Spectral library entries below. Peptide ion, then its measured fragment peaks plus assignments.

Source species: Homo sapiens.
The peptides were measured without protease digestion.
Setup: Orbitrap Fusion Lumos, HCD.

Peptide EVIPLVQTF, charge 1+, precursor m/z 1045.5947
116.071	44	?
166.086	128	y1
178.220	90	?
183.149	515	?
185.092	48	?
201.086	46	?
201.124	95	a2
211.108	104	?
211.144	999	?
212.103	53	?
213.159	61	?
228.134	263	?
229.118	350	b2
230.114	95	?
245.129	59	?
258.108	62	?
267.134	105	y2
282.218	137	?
310.213	597	internal VIP
312.099	46	?
324.192	44	?
324.228	73	internal IPL
327.239	103	?
328.187	40	?
329.182	82	internal VQT
338.208	119	?
341.220	50	internal LVQ
342.203	115	b3
357.176	72	?
360.156	84	?
374.172	100	?
377.182	254	y3-18
378.165	99	?
383.194	47	?
393.250	70	?
395.193	117	y3
395.301	60	?
410.270	68	?
411.261	43	a4
420.261	50	?
421.245	82	b4-18
423.298	56	internal VIPL
438.271	517	internal PLVQ
439.255	371	b4
476.250	98	y4-18
502.231	170	?
506.337	45	?
511.328	40	?
521.308	154	?
538.324	213	?
539.319	243	internal PLVQT
552.341	114	b5
567.316	52	?
615.312	54	?
617.755	40	?
651.411	44	b6
666.383	90	?
668.365	59	?
686.389	103	y6-18
687.370	94	y6-17
704.398	416	y6
746.409	51	?
792.218	41	?
817.488	59	y7
How sure: 0.99

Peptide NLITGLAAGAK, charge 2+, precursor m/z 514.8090
110.071	84	?
120.081	322	?
123.117	82	?
129.102	290	y1-18
132.102	88	?
136.076	182	?
143.118	60	?
155.118	70	?
159.092	62	?
166.086	66	?
173.129	96	?
183.113	130	?
183.149	89	?
187.108	52	?
188.071	143	?
197.128	52	internal IT-18
199.181	122	internal LI-28
200.139	842	a2
201.124	105	y2-17
202.107	51	?
205.097	79	?
215.139	156	internal IT
216.123	79	?
221.092	60	?
226.155	51	?
227.176	69	internal LI
228.134	468	b2
233.165	93	?
263.139	80	?
272.161	54	internal ITG
275.172	88	y3
285.182	51	?
288.119	58	?
298.201	62	?
306.145	57	?
306.198	72	?
306.700	146	?
328.223	51	internal LIT
332.162	66	?
334.728	144	?
335.229	227	?
341.218	270	b3
346.208	116	y4
401.203	59	?
406.749	67	?
407.250	247	?
417.247	79	y5
440.131	61	?
499.302	69	?
505.253	52	?
556.988	82	?
557.320	67	?
587.350	251	y7
598.669	65	?
688.399	999	y8
730.420	67	?
786.455	66	?
786.955	93	?
788.413	52	?
801.484	930	y9
834.980	53	?
844.452	170	?
898.502	55	?
924.550	151	?
How sure: 0.99

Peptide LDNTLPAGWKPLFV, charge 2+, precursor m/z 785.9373
112.729	26	?
120.081	68	immonium F
129.102	139	?
169.097	33	internal PA
171.077	24	?
183.149	42	internal LP-28
188.103	32	internal NT-28
197.129	25	internal TL-18
198.087	77	internal NT-18
199.180	32	?
207.098	29	?
211.144	66	internal LP
215.139	38	internal TL
216.098	72	internal NT
226.119	78	internal PAG
227.176	25	?
229.118	68	b2
229.155	24	?
265.155	77	y2
297.182	35	?
310.213	33	?
311.172	42	?
313.114	127	internal DNT-18
315.182	42	internal WK
331.125	102	internal DNT
339.240	28	internal KPL
342.203	27	?
343.161	80	b3
358.212	47	internal PLF
381.176	52	?
384.203	234	?
398.204	31	?
399.187	83	?
408.188	44	?
411.225	39	?
412.198	292	internal PAGW
416.213	61	a4
426.199	422	b4-18
427.180	28	b4-17
444.209	278	b4
475.291	94	y4
486.308	31	internal KPLF
493.279	25	?
494.261	83	?
507.792	59	y9(2+)
511.286	58	?
512.270	80	?
529.298	94	a5
539.283	130	b5-18
540.294	424	internal PAGWK
557.292	97	b5
603.387	136	y5
637.346	25	internal PAGWKP
653.377	39	?
729.413	23	?
750.431	79	?
846.491	63	y7
897.499	210	?
917.523	29	y8
918.530	29	y8 13C
996.566	31	?
1014.578	999	y9
1127.661	40	y10
1128.665	48	y10 13C
How sure: 0.99